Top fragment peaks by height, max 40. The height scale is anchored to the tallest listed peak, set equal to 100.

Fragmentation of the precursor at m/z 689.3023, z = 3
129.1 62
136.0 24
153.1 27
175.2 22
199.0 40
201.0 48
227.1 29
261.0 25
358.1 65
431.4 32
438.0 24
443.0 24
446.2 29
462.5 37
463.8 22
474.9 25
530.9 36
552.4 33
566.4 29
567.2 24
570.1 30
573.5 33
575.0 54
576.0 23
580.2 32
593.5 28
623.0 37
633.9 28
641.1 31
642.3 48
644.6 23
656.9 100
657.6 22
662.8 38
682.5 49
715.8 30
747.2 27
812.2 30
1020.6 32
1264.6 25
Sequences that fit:
1. ESEPMEVDEDDSKIEADK (fairly confident, 90%)
PTMs: none | Mass error: +8.2 ppm | Share of listed intensity explained: 26% | Backbone bonds with an ion: 5 of 17 | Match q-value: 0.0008 | Protein match: Heat shock protein STI1 (STI1, P15705) | Taxon: Saccharomyces cerevisiae | Order not fixed by the main ion series: E1-P4, E6-V7, D8-E9, D10-I14, E15-K18
Annotated peaks:
129.1 62 y1-18
136.0 24 unknown
153.1 27 unknown
175.2 22 unknown
199.0 40 b2-18
201.0 48 unknown
227.1 29 unknown
261.0 25 unknown
358.1 65 unknown
431.4 32 unknown
438.0 24 unknown
443.0 24 b4
446.2 29 unknown
462.5 37 y4
463.8 22 unknown
474.9 25 unknown
530.9 36 unknown
552.4 33 unknown
566.4 29 y10-18^2+
567.2 24 unknown
570.1 30 unknown
573.5 33 unknown
575.0 54 unknown
576.0 23 unknown
580.2 32 unknown
593.5 28 unknown
623.0 37 unknown
633.9 28 unknown
641.1 31 unknown
642.3 48 unknown
644.6 23 unknown
656.9 100 unknown
657.6 22 unknown
662.8 38 unknown
682.5 49 y12^2+ or b12^2+
715.8 30 unknown
747.2 27 y13^2+
812.2 30 y14^2+
1020.6 32 y9
1264.6 25 y11

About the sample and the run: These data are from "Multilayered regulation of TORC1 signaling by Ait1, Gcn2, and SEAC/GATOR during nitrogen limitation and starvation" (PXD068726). Species sampled: Saccharomyces cerevisiae. Digest: trypsin. Source instrument: Orbitrap Fusion Lumos. Fragment masses are of low resolution, good to about 0.5 m/z.